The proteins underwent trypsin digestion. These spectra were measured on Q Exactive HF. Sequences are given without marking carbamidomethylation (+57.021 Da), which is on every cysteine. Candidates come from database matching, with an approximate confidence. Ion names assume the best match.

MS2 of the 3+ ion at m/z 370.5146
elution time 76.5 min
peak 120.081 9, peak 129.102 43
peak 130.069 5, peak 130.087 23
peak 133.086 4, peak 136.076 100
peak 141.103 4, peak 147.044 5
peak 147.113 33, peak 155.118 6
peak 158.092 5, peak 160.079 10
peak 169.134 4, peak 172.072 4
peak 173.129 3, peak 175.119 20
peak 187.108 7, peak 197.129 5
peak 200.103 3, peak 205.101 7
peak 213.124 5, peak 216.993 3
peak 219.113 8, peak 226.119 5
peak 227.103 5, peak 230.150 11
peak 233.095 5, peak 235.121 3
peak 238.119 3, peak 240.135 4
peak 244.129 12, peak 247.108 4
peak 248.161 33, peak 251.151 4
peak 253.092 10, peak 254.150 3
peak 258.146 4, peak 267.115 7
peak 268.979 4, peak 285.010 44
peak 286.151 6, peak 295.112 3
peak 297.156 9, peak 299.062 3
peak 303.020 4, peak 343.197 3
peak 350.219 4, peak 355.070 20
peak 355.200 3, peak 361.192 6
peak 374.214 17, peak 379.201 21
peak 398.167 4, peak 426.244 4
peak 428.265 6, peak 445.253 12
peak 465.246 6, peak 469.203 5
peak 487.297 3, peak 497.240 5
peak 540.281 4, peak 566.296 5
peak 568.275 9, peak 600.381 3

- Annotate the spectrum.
  147.11 (y1 +K) | 248.16 (y2 +T) | 379.20 (y3 +M) | 258.15 (b2 +KE) | 129.10 (y1-18) | 130.09 (y1-17) | 361.19 (y3-18) | 240.14 (b2-18) | 230.15 (a2)

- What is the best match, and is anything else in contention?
    KESAWEMTK	95%
Likely interfering peptide: VIHDTPAAQR (3+), giving 175.12 (y1) | 350.22 (b3) | 374.21 (y3) | 445.25 (y4) | 465.25 (b4) | 566.30 (b5)